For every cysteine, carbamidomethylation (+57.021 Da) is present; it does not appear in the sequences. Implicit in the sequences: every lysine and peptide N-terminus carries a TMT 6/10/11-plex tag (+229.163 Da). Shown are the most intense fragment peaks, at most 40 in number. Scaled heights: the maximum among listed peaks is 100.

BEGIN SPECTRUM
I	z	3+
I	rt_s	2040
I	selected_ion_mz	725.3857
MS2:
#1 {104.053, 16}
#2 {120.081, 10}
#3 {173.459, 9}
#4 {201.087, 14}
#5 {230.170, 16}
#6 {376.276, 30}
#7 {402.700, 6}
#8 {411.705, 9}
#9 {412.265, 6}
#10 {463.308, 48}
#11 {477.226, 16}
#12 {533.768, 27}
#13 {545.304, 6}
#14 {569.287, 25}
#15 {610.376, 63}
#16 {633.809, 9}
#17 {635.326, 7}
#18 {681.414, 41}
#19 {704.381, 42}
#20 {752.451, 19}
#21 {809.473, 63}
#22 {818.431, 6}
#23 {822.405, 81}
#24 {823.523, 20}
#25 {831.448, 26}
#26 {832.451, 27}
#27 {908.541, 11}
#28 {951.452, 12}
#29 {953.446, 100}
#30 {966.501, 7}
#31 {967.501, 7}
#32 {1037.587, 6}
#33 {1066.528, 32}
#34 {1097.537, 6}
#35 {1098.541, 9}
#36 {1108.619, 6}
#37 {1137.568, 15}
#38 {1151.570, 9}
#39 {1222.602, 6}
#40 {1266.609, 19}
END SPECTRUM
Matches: {"STTTSDMIAEVGAAFSK": "99%"}
Precursor error: +0.5 ppm; From protein: ATP-dependent (S)-NAD(P)H-hydrate dehydratase (NAXD, Q8IW45); Observed mass: 2173.135 Da; Order not fixed by the main ion series: S1-D6
What each peak is:
376.28 y1
463.31 y2
610.38 y3
681.41 y4
752.45 y5
809.47 y6
908.54 y7
1037.59 y8
1108.62 y9
822.41 b6
953.45 b7
1066.53 b8
1137.57 b9
1266.61 b10
201.09 internal AE
104.05 M immonium
120.08 F immonium
230.17 tag ion

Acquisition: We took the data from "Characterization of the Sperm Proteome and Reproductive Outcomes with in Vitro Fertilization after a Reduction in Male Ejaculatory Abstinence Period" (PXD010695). The sample material stems from Homo sapiens. Conditions of this sample: material: sperm from semen; clinical group: normal. Proteins were cut into peptides with trypsin. Precursors were fragmented using HCD; instrument: Orbitrap Fusion.